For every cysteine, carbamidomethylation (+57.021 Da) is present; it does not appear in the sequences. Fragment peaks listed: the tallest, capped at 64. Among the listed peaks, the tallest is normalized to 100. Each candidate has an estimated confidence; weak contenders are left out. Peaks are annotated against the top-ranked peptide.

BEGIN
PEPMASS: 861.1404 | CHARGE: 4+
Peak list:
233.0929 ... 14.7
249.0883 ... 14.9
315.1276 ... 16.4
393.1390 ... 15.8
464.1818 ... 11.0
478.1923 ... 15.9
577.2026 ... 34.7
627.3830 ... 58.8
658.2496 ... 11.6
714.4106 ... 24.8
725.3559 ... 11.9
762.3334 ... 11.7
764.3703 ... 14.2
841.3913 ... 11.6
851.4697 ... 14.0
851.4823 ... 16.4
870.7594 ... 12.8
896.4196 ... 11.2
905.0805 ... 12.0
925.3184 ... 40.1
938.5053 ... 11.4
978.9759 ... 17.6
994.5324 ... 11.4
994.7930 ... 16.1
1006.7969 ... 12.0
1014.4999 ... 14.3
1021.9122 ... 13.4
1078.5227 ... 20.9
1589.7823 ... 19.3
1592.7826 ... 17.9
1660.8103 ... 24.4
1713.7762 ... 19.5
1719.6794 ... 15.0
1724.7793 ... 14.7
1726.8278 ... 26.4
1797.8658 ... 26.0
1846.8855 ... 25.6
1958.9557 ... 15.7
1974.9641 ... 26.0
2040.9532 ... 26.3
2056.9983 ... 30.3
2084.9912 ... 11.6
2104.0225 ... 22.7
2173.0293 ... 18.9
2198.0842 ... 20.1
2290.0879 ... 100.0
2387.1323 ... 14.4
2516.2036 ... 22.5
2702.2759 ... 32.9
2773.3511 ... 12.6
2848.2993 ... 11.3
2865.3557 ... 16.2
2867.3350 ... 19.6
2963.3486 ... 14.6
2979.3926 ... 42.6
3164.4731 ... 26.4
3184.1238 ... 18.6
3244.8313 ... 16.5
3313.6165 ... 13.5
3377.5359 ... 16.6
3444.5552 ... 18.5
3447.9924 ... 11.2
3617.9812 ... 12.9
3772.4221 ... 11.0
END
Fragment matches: 627.38: y5 | 714.41: y6 | 851.47: y7 | 938.51: y8 | 1589.78: y13 | 1660.81: y14 | 1846.89: y15 | 1974.96: y16 | 725.36: y18+++ | 2387.13: y20 | 3164.47: y26 | 577.20: b4 | 978.98: y16-H2O++ | 2084.99: y17-H2O | 1078.52: y18-H2O++ | 249.09: a2 | 315.13: int DAQ | 393.14: int NYD | 478.19: int YDAQ
First choice: M[Oxidation]EWNYDAQVNAQQWADKCTFSHSPIELR selected as M+1 (prob. 40%); alternatively M[Oxidation]EWNYDAQVN[Deamidated]AQQWADKCTFSHSPIELR (prob. 25%); alternatively M[Oxidation]EWNYDAQ[Deamidated]VNAQQWADKCTFSHSPIELR (prob. 10%); alternatively M[Oxidation]EWN[Deamidated]YDAQVNAQQWADKCTFSHSPIELR (prob. 5%); alternatively something unlisted (prob. 20%)

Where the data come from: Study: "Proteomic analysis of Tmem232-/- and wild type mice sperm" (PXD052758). Sample species: Mus musculus. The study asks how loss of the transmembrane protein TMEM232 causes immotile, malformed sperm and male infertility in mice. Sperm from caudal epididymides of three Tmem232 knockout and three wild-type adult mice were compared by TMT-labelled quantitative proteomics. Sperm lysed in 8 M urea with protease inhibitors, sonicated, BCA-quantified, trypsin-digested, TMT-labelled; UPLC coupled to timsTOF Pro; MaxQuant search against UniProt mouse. Experimental condition: material: sperm from caudal epididymis; time: 8 weeks old; multiplexed genotypes: Tmem232 knockout and wild type. The digestion used trypsin. MS/MS acquired on timsTOF Pro. These are deconvoluted peaks, so an ion of higher charge, the precursor included, can appear at its 1+ m/z.